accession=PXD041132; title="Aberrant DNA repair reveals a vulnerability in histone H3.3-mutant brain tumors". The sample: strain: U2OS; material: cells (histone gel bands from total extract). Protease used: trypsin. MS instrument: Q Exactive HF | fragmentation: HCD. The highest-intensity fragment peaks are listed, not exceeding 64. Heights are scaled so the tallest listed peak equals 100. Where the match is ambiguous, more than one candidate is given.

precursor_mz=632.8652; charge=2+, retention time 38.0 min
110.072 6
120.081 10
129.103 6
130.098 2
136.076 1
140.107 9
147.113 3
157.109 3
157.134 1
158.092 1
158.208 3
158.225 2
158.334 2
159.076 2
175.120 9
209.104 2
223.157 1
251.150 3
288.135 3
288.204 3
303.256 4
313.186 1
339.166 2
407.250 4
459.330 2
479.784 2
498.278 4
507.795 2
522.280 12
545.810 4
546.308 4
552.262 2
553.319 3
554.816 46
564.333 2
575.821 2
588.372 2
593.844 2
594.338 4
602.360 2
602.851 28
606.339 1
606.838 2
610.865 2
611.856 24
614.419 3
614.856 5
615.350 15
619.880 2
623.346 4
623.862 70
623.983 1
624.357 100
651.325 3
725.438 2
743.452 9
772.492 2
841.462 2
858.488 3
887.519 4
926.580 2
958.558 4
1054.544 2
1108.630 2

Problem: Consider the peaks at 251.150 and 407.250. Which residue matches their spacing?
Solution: That is a gap of 156.100, so it matches arginine (R) (residue mass 156.101).

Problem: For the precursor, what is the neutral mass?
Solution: 1263.716 Da, found by subtracting 1.00728 from the m/z and multiplying the difference by 2.

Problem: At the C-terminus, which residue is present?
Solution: R (arginine).

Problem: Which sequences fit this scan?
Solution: HLRDEGLRLR [very high]

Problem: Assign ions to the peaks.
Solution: 175.12: y1, 288.20: y2, 614.42: y5, 743.45: y6, 858.49: y7, 507.80: y8^2, 564.33: y9^2, 251.15: b2, 407.25: b3, 522.28: b4, 651.33: b5, 545.81: b9^2, 157.11: y1-H2O, 158.09: y1-NH3, 725.44: y6-H2O, 841.46: y7-NH3, 223.16: a2, 623.86: prec-H2O^2, 624.36: prec-NH3^2, 110.07: imm H, 546.31: b9^2 13C

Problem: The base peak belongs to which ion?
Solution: m/z 624.357 is labelled prec-NH3^2, which refers to the whole peptide after loss of ammonia.

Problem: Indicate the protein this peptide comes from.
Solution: Vesicle-associated membrane protein-associated protein A (VAPA, Q9P0L0), residues 195 to 204.